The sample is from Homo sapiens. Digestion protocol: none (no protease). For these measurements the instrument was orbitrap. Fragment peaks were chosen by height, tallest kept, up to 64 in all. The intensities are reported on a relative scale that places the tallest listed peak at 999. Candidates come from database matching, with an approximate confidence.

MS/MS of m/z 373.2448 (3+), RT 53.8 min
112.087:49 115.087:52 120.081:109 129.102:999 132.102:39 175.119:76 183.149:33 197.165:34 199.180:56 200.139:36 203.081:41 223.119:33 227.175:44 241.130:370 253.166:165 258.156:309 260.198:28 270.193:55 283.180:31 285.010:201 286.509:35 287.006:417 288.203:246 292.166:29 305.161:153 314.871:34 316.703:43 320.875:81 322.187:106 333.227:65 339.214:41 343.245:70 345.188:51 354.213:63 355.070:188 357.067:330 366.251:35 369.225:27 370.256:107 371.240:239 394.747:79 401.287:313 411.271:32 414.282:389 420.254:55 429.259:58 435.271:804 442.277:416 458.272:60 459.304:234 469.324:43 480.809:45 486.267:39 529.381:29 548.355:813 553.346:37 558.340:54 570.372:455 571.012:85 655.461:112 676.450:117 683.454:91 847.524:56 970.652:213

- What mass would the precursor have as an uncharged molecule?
  The m/z less the proton mass (1.00728), all multiplied by 3, is 1116.713 Da.

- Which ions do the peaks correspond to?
  322.187 y2 | 435.271 y3 | 548.355 y4 | 676.450 y5 | 258.156 b2 | 371.240 b3 | 442.277 b4 | 570.372 b5 | 683.454 b6 | 305.161 y2-NH3 | 241.130 b2-NH3 | 354.213 b3-NH3 | 553.346 b5-NH3 | 333.227 b6-H2O²⁺ | 343.245 a3 | 414.282 a4 | 655.461 a6 | 199.180 LL-CO internal | 200.139 AK internal | 227.175 LL internal | 270.193 RL internal | 469.324 RLAK internal | 112.087 immonium R-NH3 | 120.081 immonium F

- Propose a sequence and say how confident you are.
  TRLAKLLRF
P(correct): 0.99

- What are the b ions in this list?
  b2, b3, b4, b5 and b6.

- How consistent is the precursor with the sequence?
  The error is -0.5 ppm, given a calculated m/z of 373.2450.